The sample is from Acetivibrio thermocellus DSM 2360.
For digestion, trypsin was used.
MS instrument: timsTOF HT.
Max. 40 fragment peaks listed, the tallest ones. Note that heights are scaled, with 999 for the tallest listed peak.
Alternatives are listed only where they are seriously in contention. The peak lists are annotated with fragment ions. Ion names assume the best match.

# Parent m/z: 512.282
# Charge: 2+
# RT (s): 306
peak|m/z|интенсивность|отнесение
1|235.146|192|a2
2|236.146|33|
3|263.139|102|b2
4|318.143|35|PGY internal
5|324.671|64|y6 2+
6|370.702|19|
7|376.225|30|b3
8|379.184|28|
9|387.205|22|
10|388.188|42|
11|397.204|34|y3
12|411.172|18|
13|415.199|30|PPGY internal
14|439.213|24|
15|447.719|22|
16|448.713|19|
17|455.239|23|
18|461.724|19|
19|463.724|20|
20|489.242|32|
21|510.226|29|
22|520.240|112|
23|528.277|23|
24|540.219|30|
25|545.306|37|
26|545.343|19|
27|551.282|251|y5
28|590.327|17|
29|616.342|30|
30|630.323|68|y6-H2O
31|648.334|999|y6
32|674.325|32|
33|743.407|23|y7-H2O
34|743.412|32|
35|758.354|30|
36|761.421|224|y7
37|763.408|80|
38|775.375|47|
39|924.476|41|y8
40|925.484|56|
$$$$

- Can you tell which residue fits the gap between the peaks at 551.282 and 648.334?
  Gap: 97.052 | Match: proline (P) | Residue mass: 97.053

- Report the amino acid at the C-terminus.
  The residue is lysine (K).

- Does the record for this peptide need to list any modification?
  None.

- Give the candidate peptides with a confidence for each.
  VYLPPGYSK (confidence 0.99)

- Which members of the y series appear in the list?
  y3, y5, y6, y7 and y8.

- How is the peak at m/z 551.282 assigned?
  For m/z 551.282, the assignment is y5: the last 5 residues (PGYSK), charge 1+.

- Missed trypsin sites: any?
  It has none.